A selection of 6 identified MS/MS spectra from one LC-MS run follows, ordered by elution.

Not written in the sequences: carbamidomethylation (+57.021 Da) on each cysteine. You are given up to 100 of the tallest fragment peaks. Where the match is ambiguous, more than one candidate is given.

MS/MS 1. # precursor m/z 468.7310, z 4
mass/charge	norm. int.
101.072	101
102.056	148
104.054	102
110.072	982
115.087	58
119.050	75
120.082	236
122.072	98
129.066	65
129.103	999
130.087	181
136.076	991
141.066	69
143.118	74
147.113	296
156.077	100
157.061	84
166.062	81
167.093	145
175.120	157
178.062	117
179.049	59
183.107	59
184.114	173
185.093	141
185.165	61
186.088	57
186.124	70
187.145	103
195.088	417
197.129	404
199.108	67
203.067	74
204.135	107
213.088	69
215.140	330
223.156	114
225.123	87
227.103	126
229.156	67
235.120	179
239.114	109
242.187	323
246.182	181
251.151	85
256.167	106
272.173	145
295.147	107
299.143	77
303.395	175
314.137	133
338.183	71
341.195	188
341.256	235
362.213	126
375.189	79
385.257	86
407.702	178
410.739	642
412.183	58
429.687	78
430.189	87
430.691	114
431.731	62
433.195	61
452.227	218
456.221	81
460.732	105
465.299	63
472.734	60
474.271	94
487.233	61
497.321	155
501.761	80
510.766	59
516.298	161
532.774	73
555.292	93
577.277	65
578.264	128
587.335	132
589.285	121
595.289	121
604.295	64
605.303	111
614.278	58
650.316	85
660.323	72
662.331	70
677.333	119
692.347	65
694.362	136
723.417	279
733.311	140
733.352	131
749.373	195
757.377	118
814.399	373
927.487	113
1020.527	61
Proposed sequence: GHHTPFMHIGPAHNYR, confident
Mods: none
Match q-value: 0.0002
Assigned peaks: [(104.054, "M immonium"), (110.072, "H immonium"), (120.082, "F immonium"), (136.076, "Y immonium"), (167.093, "a2"), (175.120, "y1"), (195.088, "b2"), (295.147, "y4(2+)"), (314.137, "b3-H2O"), (338.183, "y2"), (407.702, "y7(2+)"), (433.195, "b4"), (452.227, "y3"), (532.774, "y9(2+)"), (589.285, "y4"), (660.323, "y5"), (757.377, "y6"), (814.399, "y7"), (927.487, "y8")]

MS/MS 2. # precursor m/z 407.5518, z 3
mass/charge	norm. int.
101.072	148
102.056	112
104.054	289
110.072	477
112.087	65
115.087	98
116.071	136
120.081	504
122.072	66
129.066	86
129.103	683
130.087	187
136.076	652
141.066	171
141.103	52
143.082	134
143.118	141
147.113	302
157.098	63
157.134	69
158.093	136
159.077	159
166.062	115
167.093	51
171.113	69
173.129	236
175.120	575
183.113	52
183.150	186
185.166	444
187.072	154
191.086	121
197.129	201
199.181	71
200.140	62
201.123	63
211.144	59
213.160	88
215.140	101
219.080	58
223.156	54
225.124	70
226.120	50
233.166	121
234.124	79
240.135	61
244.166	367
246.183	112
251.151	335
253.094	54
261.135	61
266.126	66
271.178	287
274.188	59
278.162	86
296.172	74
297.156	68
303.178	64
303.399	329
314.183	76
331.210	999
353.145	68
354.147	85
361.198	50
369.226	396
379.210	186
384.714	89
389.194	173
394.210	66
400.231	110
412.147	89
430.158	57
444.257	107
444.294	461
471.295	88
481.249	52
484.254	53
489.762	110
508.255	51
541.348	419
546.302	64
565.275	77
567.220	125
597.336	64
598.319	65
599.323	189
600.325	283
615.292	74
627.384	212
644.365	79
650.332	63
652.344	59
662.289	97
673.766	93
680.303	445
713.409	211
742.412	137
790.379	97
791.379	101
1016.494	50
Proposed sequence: IHQEGDPLGVR, confident
Mods: none
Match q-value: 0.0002
Protein: Glutamyl-tRNA(Gln) amidotransferase subunit B, mitochondrial (GatB, Q9VCD0)
Assigned peaks: [(101.072, "Q immonium"), (102.056, "E immonium"), (110.072, "H immonium"), (112.087, "R-NH3 immonium"), (158.093, "y1-NH3"), (175.120, "y1"), (223.156, "a2"), (251.151, "b2"), (271.178, "y5(2+)"), (274.188, "y2"), (314.183, "y3-NH3"), (331.210, "y3"), (361.198, "b3-H2O"), (379.210, "b3"), (430.158, "int. QEGD"), (444.294, "y4"), (508.255, "b4"), (541.348, "y5"), (565.275, "b5"), (662.289, "b6-H2O"), (680.303, "b6")]

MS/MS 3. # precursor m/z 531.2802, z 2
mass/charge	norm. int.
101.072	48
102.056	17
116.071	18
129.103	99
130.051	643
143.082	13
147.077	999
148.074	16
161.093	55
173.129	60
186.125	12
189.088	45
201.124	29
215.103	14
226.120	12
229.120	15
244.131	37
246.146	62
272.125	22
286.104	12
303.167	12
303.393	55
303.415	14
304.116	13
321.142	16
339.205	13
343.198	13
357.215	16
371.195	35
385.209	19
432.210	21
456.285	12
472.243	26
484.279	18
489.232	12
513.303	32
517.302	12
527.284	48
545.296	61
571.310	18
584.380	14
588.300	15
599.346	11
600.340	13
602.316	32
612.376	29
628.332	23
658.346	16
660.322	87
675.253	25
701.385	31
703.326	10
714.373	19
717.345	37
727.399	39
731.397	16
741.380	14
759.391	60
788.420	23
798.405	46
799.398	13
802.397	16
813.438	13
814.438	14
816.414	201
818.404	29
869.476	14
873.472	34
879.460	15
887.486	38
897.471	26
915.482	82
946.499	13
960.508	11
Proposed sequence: TSDKLDVGVQ, confident
Mods: none
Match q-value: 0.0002
Protein: Voltage-dependent anion-selective channel (porin, Q94920)
Assigned peaks: [(101.072, "Q immonium"), (130.051, "y1-NH3"), (147.077, "y1"), (161.093, "a2"), (189.088, "b2"), (215.103, "int. DV"), (229.120, "y2-NH3"), (244.131, "int. DK"), (246.146, "y2"), (272.125, "int. DVG"), (286.104, "b3-H2O"), (303.167, "y3"), (304.116, "b3"), (357.215, "int. DKL"), (371.195, "b7-H2O(2+)"), (385.209, "y4-NH3"), (432.210, "b4"), (456.285, "int. KLDV"), (472.243, "y9-NH3(2+)"), (517.302, "a5"), (527.284, "b5-H2O"), (545.296, "b5"), (660.322, "b6"), (731.397, "a7"), (741.380, "b7-H2O"), (759.391, "b7"), (788.420, "a8"), (798.405, "b8-H2O"), (816.414, "b8"), (873.472, "y8"), (887.486, "a9"), (897.471, "b9-H2O"), (915.482, "b9"), (960.508, "y9")]

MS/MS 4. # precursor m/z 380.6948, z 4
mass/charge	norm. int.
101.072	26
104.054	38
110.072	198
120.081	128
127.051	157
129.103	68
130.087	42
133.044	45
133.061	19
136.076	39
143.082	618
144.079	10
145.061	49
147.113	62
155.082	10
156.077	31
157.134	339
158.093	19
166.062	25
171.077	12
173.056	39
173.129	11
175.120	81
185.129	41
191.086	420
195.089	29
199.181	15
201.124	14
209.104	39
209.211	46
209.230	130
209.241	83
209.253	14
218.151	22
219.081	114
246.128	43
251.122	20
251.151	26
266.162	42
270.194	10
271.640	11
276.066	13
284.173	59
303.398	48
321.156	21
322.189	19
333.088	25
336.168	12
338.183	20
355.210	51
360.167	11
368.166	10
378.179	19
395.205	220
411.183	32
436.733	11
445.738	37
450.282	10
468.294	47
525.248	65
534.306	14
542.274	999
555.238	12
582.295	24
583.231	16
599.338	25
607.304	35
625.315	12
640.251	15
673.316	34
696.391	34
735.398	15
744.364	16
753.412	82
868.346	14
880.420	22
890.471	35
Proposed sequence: AIGDCIHGPMLAHK, confident
Mods: only the fixed ones
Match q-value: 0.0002
Protein: Dihydrolipoyl dehydrogenase (Dld, Q9VVL7)
Assigned peaks: [(104.054, "M immonium"), (110.072, "H immonium"), (129.103, "y1-H2O"), (130.087, "y1-NH3"), (133.044, "C(cam) immonium"), (147.113, "y1"), (157.134, "a2"), (185.129, "b2"), (266.162, "y2-H2O"), (284.173, "y2"), (322.189, "int. LAH"), (333.088, "int. GDC"), (338.183, "y3-NH3"), (355.210, "y3"), (411.183, "int. CIH"), (445.738, "y8(2+)"), (450.282, "y4-H2O"), (468.294, "y4"), (582.295, "y10(2+)"), (599.338, "y5"), (696.391, "y6"), (753.412, "y7"), (890.471, "y8")]

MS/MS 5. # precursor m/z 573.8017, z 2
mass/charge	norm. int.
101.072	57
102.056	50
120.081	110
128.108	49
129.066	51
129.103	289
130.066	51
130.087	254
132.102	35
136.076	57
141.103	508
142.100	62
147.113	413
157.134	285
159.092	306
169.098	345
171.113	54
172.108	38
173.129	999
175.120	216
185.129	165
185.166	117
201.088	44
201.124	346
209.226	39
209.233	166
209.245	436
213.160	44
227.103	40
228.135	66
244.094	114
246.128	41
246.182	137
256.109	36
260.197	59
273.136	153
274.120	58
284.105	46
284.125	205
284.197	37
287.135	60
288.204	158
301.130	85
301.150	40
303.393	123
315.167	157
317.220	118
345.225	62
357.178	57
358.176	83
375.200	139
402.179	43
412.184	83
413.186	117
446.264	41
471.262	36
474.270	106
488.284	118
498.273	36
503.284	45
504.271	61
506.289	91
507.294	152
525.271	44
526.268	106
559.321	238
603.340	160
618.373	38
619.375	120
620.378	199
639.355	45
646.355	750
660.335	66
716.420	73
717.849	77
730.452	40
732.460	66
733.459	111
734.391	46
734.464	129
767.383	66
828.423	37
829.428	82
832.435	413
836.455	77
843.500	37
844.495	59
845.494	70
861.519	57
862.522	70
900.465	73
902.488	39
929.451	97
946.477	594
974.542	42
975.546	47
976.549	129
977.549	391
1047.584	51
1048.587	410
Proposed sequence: SINWSALAER, confident
Mods: none
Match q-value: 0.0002
Protein: ATP synthase subunit d, mitochondrial (ATPsynD, Q24251)
Assigned peaks: [(102.056, "E immonium"), (159.092, "W immonium"), (173.129, "a2"), (175.120, "y1"), (201.124, "b2"), (287.135, "y2-NH3"), (315.167, "b3"), (358.176, "y3-NH3"), (375.200, "y3"), (471.262, "y4-NH3"), (488.284, "y4"), (559.321, "y5"), (646.355, "y6"), (832.435, "y7"), (929.451, "y8-NH3"), (946.477, "y8")]

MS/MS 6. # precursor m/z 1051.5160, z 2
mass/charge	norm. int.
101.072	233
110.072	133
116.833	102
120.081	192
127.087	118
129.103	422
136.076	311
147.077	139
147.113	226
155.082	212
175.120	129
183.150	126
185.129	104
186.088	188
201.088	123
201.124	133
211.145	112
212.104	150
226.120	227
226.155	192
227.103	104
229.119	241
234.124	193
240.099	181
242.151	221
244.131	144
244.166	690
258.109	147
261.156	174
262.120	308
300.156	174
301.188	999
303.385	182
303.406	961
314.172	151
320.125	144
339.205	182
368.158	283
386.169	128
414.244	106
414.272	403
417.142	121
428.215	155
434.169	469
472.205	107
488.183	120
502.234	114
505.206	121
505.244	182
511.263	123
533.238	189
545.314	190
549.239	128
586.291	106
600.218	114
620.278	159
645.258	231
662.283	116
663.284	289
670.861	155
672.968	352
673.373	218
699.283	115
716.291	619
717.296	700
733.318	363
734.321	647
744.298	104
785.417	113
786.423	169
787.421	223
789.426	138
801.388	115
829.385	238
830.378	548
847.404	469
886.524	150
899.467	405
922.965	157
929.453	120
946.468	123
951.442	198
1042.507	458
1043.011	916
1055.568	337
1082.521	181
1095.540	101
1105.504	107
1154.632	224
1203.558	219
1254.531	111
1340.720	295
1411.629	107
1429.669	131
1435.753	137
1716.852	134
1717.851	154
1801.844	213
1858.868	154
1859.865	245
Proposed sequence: EQQFNDWVRPEQMLGPK, confident
Mods: none
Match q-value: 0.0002
Protein: fumarate hydratase (Fum1, Q8SXM1)
Assigned peaks: [(101.072, "Q immonium"), (120.081, "F immonium"), (129.103, "y1-H2O"), (147.113, "y1"), (226.155, "y2-H2O"), (240.099, "b2-H2O"), (244.166, "y2"), (258.109, "b2"), (301.188, "y3"), (368.158, "b3-H2O"), (386.169, "b3"), (414.272, "y4"), (502.234, "int. EQML"), (505.206, "int. QFND"), (505.244, "a4"), (511.263, "int. RPEQ"), (533.238, "b4"), (545.314, "y5"), (670.861, "y11(2+)"), (673.373, "y6"), (744.298, "b6-H2O"), (899.467, "y8"), (922.965, "y15(2+)"), (1042.507, "p-H2O(2+)"), (1043.011, "p-NH3(2+)"), (1055.568, "y9"), (1154.632, "y10"), (1203.558, "b9"), (1340.720, "y11"), (1411.629, "b11-H2O"), (1429.669, "b11"), (1716.852, "y14"), (1717.851, "y14 iso1"), (1801.844, "b14"), (1858.868, "b15"), (1859.865, "b15 iso1")]

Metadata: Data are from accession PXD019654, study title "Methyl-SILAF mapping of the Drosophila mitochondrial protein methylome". Origin (species): Drosophila melanogaster. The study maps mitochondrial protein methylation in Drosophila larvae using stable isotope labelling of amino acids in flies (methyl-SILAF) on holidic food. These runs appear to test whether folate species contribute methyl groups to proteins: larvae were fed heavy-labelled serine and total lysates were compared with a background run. Proteolysis: trypsin. Fragmentation type: HCD.